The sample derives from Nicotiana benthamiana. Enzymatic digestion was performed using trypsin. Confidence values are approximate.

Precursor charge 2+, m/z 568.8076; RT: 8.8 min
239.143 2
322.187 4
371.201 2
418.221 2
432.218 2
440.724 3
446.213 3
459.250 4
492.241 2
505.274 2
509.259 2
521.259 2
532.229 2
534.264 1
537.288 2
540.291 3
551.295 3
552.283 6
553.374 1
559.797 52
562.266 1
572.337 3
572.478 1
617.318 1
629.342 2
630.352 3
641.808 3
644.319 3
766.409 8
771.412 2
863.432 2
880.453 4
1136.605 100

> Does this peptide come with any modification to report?
No, nothing to report.

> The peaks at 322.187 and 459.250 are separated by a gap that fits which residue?
Subtraction gives 137.063, which matches the residue mass of histidine (H) (137.059).

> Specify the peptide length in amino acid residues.
Length: 9 residues.

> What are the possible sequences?
QKNHGIHFR
Match probability: 0.99
Close rivals: none

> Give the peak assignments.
{"y2": 322.187, "y3": 459.250, "y4": 572.337, "y5": 629.342, "y6": 766.409, "y7": 880.453, "y7²⁺": 440.724, "b3": 371.201, "y7-NH3": 863.432, "y7-NH3²⁺": 432.218, "p-H2O²⁺": 559.797, "p": 1136.605}

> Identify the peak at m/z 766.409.
The peak at m/z 766.409 comes from y6, that is, the last 6 residues (HGIHFR), charge 1+.